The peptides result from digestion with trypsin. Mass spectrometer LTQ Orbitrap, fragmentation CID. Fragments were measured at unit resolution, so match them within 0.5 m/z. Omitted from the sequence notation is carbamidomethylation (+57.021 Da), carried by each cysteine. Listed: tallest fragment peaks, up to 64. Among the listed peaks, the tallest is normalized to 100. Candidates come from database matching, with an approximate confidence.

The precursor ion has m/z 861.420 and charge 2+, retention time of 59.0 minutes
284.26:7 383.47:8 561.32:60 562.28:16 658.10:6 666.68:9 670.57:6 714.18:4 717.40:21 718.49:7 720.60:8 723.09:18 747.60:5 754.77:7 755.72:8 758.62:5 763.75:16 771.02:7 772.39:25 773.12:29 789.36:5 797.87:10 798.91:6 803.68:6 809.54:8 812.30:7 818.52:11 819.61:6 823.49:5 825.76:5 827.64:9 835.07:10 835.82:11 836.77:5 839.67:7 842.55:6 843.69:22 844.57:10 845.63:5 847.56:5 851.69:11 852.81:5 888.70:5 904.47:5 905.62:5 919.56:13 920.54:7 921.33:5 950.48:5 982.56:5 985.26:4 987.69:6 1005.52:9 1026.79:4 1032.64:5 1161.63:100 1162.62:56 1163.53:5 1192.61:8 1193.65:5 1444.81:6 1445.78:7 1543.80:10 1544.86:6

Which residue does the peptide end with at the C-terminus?
Cysteine (C).

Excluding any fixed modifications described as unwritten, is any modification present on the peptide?
No reportable modification.

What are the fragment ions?
561.32 y4, 717.40 y5 +R, 818.52 y6 +T, 919.56 y7 +T, 1032.64 y8 +L, 1192.61 y9 +C, 904.47 b8, 1005.52 b9 +T, 1161.63 b10 +R, 1444.81 b12 +PW, 723.09 b12^2, 1543.80 b13 +V, 772.39 b13^2, 562.28 y4 13C, 718.49 y5 13C, 819.61 y6 13C, 920.54 y7 13C, 1162.62 b10 13C, 1193.65 y9 13C, 1445.78 b12 13C, 1544.86 b13 13C

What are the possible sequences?
LVSTECLTTRPWVC (secure)

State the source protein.
C-type lectin domain family 2 member L (Clec2l, P0C7M9), residues 192 to 205.

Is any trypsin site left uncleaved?
No site was missed.